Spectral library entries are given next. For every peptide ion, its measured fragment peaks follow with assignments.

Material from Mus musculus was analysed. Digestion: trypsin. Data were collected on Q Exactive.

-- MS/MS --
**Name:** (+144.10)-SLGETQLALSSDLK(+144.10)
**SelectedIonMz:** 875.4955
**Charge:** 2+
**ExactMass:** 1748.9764
n	Ion m/z	Relative intensity	label
1	145.11	191	intact tag
2	163.12	27
3	175.12	111
4	185.13	34	internal LA
5	187.07	25	internal GE
6	201.12	30	internal LS
7	204.15	132	a(1)
8	214.13	35
9	228.18	43
10	230.11	75	internal TQ
11	232.14	361	b(1)
12	242.15	31	internal QL
13	246.19	34
14	289.13	36
15	290.10	31	internal SSD
16	291.21	592	y(1)
17	301.20	33
18	313.14	47
19	313.19	25	internal QLA
20	317.23	84	a(2)
21	327.21	28	b(2)-H2O
22	341.13	64
23	343.20	46	internal TQL
24	345.23	147	b(2)
25	390.18	32
26	402.25	212	b(3)
27	402.29	30
28	403.30	38
29	404.30	1000	y(2)
30	407.21	46
31	414.23	35	internal TQLA
32	470.18	55
33	503.29	126	a(4)
34	519.33	106	y(3)
35	529.26	25
36	531.29	445	b(4)
37	571.23	33
38	588.30	50
39	604.34	33	a(5)
40	606.36	136	y(4)
41	614.33	203	b(5)-H2O
42	631.35	35
43	632.34	151	b(5)
44	649.36	113
45	675.38	30	y(5)-H2O
46	693.39	309	y(5)
47	716.37	29
48	732.40	58	a(6)
49	742.39	148	b(6)-H2O
50	760.40	368	b(6)
51	788.46	32	y(6)-H2O
52	806.47	184	y(6)
53	832.35	27
54	845.49	37	a(7)
55	855.47	32	b(7)-H2O
56	859.50	24	y(7)-H2O
57	873.48	193	b(7)
58	877.51	219	y(7)
59	944.52	137	b(8)
60	990.60	108	y(8)
61	1101.63	41	y(9)-NH3
62	1219.70	52	y(10)
63	1405.77	27	y(12)
64	1605.88	34
Confidence: 99%

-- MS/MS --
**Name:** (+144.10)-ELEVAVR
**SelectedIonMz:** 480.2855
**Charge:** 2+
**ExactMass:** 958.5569
n	Ion m/z	Relative intensity	label
1	102.06	39	imm E
2	110.07	85
3	112.09	36	imm R-NH3
4	120.08	211
5	133.06	53
6	136.08	124
7	142.10	43
8	143.12	46	internal VA-CO
9	145.11	213	intact tag
10	145.11	29
11	158.09	154	y(1)-NH3
12	163.12	38
13	171.11	60	internal VA
14	175.12	710	y(1)
15	183.11	29
16	197.13	29
17	215.14	50	internal LE-CO
18	225.12	31	internal LE-H2O
19	227.07	39
20	229.12	44	internal EV
21	232.14	30
22	243.13	86	internal LE
23	246.16	213	a(1)
24	257.16	127	y(2)-NH3
25	274.15	284	b(1)
26	274.19	40	y(2)
27	291.21	185
28	300.15	43	internal EVA
29	303.18	33
30	328.20	102	y(3)-NH3
31	331.17	51
32	338.18	29
33	342.20	53	internal LEV
34	345.22	88	y(3)
35	354.17	44
36	362.25	30
37	372.18	100
38	387.24	107	b(2)
39	413.24	45	internal LEVA
40	427.27	33	y(4)-NH3
41	443.28	28
42	444.29	295	y(4)
43	453.23	31
44	460.22	51
45	471.24	37
46	471.28	44	parent-H2O++
47	474.24	52
48	488.28	59	a(3)
49	494.24	42
50	498.34	42
51	499.34	61
52	516.28	401	b(3)
53	542.28	38
54	551.26	155
55	555.33	31	y(5)-H2O
56	573.34	189	y(5)
57	587.35	37	a(4)
58	615.35	275	b(4)
59	670.33	35
60	686.43	457
61	797.45	153
62	814.46	81
63	815.46	1000
64	817.43	31
Confidence: 99%

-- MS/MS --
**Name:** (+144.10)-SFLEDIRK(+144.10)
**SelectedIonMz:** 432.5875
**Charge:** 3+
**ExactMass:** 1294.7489
n	Ion m/z	Relative intensity	label
1	102.06	58	imm E
2	110.07	198
3	120.08	265	imm F
4	136.08	522
5	145.11	310	intact tag
6	156.11	44
7	158.09	63
8	159.09	43
9	163.12	52
10	175.12	254
11	199.11	51
12	204.15	52	a(1)
13	207.11	127
14	218.16	39
15	224.16	36	y(2)++
16	228.18	87
17	232.14	104	b(1)
18	235.11	46
19	244.18	36
20	246.16	111
21	246.19	45
22	253.17	70
23	257.16	52
24	258.19	38
25	272.19	43	y(3)-NH3++
26	280.70	687	y(3)++
27	288.20	231
28	290.21	44
29	291.21	1000	y(1)
30	301.20	62
31	303.18	50
32	329.19	43
33	338.22	35	y(4)++
34	344.01	46
35	347.20	253
36	348.24	72
37	362.02	45
38	362.25	102
39	373.22	35
40	378.25	36
41	379.21	99	b(2)
42	388.27	222
43	402.25	39
44	404.30	64
45	415.28	40
46	415.73	49
47	416.30	85
48	430.29	78	y(2)-NH3
49	464.30	43	a(3)
50	492.29	62	b(3)
51	503.30	54
52	513.28	410
53	531.29	343
54	532.82	54	y(7)++
55	560.40	50	y(3)
56	576.33	54
57	619.36	45
58	648.35	93
59	666.36	283
60	676.34	175
61	694.35	141
62	721.36	78
63	722.37	105
64	736.36	79	b(5)
Confidence: 99%